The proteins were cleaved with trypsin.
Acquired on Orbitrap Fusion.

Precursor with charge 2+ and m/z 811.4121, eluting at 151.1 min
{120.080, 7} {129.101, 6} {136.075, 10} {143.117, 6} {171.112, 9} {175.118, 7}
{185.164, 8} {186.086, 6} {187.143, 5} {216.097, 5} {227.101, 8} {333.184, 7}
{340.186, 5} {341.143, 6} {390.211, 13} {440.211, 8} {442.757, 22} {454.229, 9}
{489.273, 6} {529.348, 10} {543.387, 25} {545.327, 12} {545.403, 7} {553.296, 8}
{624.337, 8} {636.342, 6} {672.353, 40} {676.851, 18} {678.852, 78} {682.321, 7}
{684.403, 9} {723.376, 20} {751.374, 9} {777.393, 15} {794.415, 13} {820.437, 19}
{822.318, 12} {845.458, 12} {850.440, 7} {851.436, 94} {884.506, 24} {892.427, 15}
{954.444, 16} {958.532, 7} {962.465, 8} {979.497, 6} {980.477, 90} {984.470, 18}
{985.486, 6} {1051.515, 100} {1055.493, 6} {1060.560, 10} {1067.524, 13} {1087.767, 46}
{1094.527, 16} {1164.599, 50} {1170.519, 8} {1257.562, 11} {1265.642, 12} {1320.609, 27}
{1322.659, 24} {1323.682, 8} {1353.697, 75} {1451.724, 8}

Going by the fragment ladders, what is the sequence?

The precursor at m/z 811.4121 with charge 2+ has a neutral mass of 1620.810 Da.

y ladder, starting at 19.018 for water plus a proton, read from the C-terminus:
y1 175.118: +156.100 = R
y3 333.184: +158.066 = possibly A + S, or G + T (order not shown)
y4 390.211: +57.027 = G
y5 489.273: +99.062 = V
y6 636.342: +147.069 = F
y7 723.376: +87.034 = S
y8 794.415: +71.039 = A
y9 851.436: +57.021 = G
y10 980.477: +129.041 = E
y11 1051.515: +71.038 = A
y12 1164.599: +113.084 = L/I
y13 1265.642: +101.043 = T
y14 1322.659: +57.017 = G
Remaining mass between the last y ion and MH+: 299.16 = possibly L/I + W (order not shown)

The steps fix <gap 299.16>GTLAEGASFVG<gap 158.066>R, where a mass stands for residues that they leave open. L stands for leucine or isoleucine, which have the same mass.

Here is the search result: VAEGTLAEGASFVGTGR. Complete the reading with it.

299.16 Da is VAE, whose residues add up to 299.148.
158.066 Da is TG, whose residues add up to 158.069.
Calculated mass 1620.811 Da; observed 1620.810 Da.

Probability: 99%
Peak identities: 175.118 y1, 333.184 y3, 390.211 y4, 489.273 y5, 636.342 y6, 723.376 y7, 794.415 y8, 851.436 y9, 980.477 y10, 1051.515 y11, 1164.599 y12, 1265.642 y13, 1322.659 y14, 1451.724 y15, 171.112 b2, 777.393 y8-NH3, 962.465 y10-H2O, 440.211 b5-H2O, 553.296 b6-H2O, 624.337 b7-H2O, 143.117 a2, 216.097 int. GAS, 120.080 imm F